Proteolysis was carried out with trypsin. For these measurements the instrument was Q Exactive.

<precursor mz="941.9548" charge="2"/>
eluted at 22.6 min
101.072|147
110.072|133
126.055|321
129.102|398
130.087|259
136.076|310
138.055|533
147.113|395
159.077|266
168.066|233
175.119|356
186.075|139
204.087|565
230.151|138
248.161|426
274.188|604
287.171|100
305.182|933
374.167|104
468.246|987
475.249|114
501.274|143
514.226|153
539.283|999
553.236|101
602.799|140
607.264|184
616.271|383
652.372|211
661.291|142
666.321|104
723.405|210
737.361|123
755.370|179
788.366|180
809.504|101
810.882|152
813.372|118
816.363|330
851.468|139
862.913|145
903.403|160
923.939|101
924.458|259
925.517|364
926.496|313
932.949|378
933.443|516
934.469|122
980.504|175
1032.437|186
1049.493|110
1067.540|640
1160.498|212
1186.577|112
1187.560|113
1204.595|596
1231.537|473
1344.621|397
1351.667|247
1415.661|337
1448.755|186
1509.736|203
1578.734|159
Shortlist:
1. TGSQGTFHSEQAIAYGTK (99%)
Formula: C81H123N23O29 | Calculated monoisotopic mass: 1881.8857 Da | Precursor error: +5.0 ppm | Share of listed intensity explained: 72% | Backbone bonds with an ion: 14 of 17 | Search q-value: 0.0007 | Observed mass: 1881.895 Da | Peptide ends: one end was not made by the enzyme
Ions assigned:
101.072|147 <imm Q>
110.072|133 <imm H>
126.055|321 <?>
129.102|398 <y1-H2O>
130.087|259 <y1-NH3>
136.076|310 <imm Y>
138.055|533 <?>
147.113|395 <y1>
159.077|266 <b2>
168.066|233 <?>
175.119|356 <?>
186.075|139 <?>
204.087|565 <?>
230.151|138 <y2-H2O>
248.161|426 <y2>
274.188|604 <?>
287.171|100 <y3-H2O>
305.182|933 <y3>
374.167|104 <b4>
468.246|987 <y4>
475.249|114 <?>
501.274|143 <?>
514.226|153 <b6-H2O>
539.283|999 <y5>
553.236|101 <?>
602.799|140 <y11²⁺>
607.264|184 <b12-H2O²⁺>
616.271|383 <b12²⁺>
652.372|211 <y6>
661.291|142 <b7-H2O>
666.321|104 <?>
723.405|210 <y7>
737.361|123 <?>
755.370|179 <y14²⁺>
788.366|180 <a8>
809.504|101 <?>
810.882|152 <y15-NH3²⁺>
813.372|118 <?>
816.363|330 <b8>
851.468|139 <y8>
862.913|145 <y16²⁺>
903.403|160 <b9>
923.939|101 <?>
924.458|259 <?>
925.517|364 <?>
926.496|313 <?>
932.949|378 <prec-H2O²⁺>
933.443|516 <prec-NH3²⁺>
934.469|122 <?>
980.504|175 <y9>
1032.437|186 <b10>
1049.493|110 <?>
1067.540|640 <y10>
1160.498|212 <b11>
1186.577|112 <y11-H2O>
1187.560|113 <y11-NH3>
1204.595|596 <y11>
1231.537|473 <b12>
1344.621|397 <b13>
1351.667|247 <y12>
1415.661|337 <b14>
1448.755|186 <?>
1509.736|203 <y14>
1578.734|159 <b15>